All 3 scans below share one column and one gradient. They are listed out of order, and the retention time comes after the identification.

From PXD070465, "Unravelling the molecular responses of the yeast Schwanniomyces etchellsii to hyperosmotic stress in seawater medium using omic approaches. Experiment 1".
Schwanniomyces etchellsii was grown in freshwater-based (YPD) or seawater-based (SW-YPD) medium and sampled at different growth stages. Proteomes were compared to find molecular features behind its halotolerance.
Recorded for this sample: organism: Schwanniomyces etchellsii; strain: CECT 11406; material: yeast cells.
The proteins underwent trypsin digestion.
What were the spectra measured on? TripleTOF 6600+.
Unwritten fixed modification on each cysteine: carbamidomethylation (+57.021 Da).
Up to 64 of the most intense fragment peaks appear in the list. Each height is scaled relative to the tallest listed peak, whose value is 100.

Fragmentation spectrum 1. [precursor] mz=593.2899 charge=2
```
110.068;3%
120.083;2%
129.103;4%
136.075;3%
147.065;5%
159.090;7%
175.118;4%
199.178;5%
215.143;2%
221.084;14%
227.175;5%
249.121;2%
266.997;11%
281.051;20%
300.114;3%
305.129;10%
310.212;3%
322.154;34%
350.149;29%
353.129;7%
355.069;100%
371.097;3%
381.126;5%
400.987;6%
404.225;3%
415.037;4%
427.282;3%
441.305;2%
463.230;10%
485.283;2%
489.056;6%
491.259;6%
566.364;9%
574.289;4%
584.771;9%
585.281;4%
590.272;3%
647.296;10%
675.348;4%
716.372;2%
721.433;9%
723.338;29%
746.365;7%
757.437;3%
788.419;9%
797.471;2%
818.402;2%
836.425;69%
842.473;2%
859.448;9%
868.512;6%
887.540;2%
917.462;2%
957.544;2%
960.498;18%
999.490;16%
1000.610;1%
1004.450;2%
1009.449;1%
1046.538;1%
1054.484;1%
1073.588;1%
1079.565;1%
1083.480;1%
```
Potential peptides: {"WYIMTSGATR": "99%"}
Labelled peaks: 836.425 y8; 322.154 a2; 723.338 y7; 350.149 b2; 999.490 y9; 463.230 b3; 584.771 p-NH3^2; 159.090 W immonium; 491.259 y5; 175.118 y1; 574.289 y6-H2O; 404.225 y4; 136.075 Y immonium
Apparently also in the isolation window: LITLVGDVNDK (2+, m/z 593.84): 227.175 b2; 441.305 b4; 590.272 y5; 647.296 y6; 746.365 y7; 859.448 y8; 960.498 y9
Retention time: 20.6 min

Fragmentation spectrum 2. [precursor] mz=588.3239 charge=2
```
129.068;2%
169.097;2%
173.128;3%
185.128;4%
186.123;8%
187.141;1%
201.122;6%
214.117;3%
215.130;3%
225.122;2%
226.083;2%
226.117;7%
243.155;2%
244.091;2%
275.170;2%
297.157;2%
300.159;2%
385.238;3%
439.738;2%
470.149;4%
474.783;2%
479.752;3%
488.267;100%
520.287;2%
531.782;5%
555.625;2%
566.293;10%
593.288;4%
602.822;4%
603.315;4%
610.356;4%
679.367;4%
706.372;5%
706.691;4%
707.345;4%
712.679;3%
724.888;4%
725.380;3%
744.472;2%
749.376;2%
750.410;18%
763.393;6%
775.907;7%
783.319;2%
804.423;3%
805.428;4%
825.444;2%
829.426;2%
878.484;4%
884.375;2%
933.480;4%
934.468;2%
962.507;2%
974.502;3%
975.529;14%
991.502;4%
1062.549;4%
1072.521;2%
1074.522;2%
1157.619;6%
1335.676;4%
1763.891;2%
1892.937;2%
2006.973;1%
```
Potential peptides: {"LSPQAIYQQK": "99%"}
Labelled peaks: 488.267 y8^2; 750.410 y6; 975.529 y8; 566.293 y4; 226.117 int. PQ; 201.122 b2; 531.782 y9^2; 185.128 int. AI; 679.367 y5; 878.484 y7; 1062.549 y9; 610.356 b6; 173.128 a2; 479.752 y8-NH3^2; 297.157 int. PQA; 275.170 y2; 439.738 y7^2
Retention time: 14.2 min

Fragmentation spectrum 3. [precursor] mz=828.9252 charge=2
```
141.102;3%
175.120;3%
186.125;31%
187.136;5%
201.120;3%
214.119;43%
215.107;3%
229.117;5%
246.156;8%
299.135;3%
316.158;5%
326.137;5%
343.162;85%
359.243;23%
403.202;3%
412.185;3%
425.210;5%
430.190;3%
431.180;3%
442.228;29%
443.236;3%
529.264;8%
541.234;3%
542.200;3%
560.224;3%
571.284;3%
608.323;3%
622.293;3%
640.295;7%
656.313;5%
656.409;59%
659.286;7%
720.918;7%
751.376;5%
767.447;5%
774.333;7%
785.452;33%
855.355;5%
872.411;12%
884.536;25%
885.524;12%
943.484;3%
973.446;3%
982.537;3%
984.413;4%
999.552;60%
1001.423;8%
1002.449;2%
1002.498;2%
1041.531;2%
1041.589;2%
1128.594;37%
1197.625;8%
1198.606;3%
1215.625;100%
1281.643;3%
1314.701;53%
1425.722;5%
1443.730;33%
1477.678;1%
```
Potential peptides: {"NVEVSEDVEPSIIAR": "99%"}
Labelled peaks: 1215.625 y11; 343.162 b3; 999.552 y9; 656.409 y6; 1314.701 y12; 214.119 b2; 1128.594 y10; 785.452 y7; 1443.730 y13; 186.125 a2; 442.228 b4; 884.536 y8; 359.243 y3; 872.411 b8; 1001.423 b9; 1197.625 y11-H2O; 246.156 y2; 529.264 b5; 640.295 b6-H2O; 1425.722 y13-H2O; 229.117 int. VE; 326.137 b3-NH3; 425.210 b4-NH3; 767.447 y7-H2O; 984.413 b9-NH3; 175.120 y1; 431.180 int. VSED; 608.323 y11^2; 973.446 a9; 982.537 y9-NH3; 1198.606 y11-NH3
Retention time: 20.9 min